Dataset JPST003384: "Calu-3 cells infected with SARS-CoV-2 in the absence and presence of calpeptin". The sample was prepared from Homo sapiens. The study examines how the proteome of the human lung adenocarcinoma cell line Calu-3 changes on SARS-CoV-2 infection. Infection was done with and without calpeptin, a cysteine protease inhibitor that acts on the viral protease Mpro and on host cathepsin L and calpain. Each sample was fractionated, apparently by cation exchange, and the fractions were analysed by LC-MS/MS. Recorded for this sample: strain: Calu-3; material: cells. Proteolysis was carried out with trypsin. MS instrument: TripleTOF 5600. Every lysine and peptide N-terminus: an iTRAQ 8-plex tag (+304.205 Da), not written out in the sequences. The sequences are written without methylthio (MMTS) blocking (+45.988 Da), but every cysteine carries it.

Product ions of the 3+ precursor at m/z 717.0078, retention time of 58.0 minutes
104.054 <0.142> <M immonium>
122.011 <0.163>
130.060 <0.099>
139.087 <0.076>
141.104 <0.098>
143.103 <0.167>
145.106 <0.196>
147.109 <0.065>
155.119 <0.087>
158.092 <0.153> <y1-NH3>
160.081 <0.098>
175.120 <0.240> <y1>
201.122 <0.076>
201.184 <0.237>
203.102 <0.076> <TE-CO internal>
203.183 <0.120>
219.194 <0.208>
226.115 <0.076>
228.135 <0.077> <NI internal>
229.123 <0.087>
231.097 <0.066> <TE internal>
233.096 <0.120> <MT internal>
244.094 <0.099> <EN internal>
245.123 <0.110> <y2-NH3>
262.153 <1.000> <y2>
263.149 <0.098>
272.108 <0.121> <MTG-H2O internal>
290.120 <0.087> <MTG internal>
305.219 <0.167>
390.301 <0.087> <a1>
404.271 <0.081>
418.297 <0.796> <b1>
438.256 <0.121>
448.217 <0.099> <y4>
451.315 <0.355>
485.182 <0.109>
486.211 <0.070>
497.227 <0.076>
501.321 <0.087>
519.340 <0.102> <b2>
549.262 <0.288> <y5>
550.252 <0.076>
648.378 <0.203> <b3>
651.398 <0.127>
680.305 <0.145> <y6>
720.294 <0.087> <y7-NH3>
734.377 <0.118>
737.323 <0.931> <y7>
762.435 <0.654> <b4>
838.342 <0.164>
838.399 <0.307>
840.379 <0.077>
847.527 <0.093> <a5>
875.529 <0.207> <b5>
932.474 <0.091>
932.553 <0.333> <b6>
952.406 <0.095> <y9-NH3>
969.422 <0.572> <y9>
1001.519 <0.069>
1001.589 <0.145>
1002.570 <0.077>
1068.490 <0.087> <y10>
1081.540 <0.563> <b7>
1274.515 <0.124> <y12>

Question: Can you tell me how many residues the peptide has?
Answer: Number of residues: 17.

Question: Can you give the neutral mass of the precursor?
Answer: Applying (m/z − 1.00728) × 3 yields 2148.002 Da.

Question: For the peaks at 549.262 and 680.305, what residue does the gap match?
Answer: Peak-to-peak difference 131.043; matches methionine (M), residue mass 131.040.

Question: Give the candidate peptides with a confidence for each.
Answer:
1) ITENIGCVMTGMTADSR	0.99

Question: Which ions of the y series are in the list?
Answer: y1, y2, y4, y5, y6, y7, y9, y10 and y12.